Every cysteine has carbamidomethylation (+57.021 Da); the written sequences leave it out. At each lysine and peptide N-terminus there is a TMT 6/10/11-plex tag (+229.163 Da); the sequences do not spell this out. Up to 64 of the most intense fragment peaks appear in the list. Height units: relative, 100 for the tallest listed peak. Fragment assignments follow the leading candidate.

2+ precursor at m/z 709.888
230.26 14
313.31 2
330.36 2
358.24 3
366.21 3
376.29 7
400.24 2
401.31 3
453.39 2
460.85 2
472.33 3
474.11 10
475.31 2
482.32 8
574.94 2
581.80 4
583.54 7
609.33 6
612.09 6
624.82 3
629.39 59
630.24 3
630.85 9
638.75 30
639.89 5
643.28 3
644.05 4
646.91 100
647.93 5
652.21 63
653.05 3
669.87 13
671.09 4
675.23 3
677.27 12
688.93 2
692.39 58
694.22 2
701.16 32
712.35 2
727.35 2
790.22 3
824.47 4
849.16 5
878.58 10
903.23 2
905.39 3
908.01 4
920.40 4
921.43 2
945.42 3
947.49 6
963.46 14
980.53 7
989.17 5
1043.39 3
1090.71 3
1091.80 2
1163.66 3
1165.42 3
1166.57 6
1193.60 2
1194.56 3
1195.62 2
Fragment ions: 376.29 -> y1, 629.39 -> y3, 947.49 -> y5, 474.11 -> y5^2, 472.33 -> b2, 609.33 -> b3, 790.22 -> b4, 712.35 -> y4-98, 963.46 -> y6-98, 482.32 -> y6-98^2, 692.39 -> b4-98, 945.42 -> b6-98, 701.16 -> prec-18^2, 630.24 -> y3 13C
Possible sequences:
  QNHT(+79.97)PRK 0.95
Mods: phosphorylation on T4 | Chemical formula: C52[13C]8H102N17[15N]2O18P | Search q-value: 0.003 | Taxon: Homo sapiens

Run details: Sample origin: Homo sapiens. Conditions of this sample: strain: HEK293T; material: cells; extract: phosphopeptide enrichment (Fe-NTA); fraction: 5. Protease used: trypsin. Mass spectrometer Orbitrap Fusion Lumos, fragmentation CID. The fragment scans are low resolution (about ±0.5 m/z).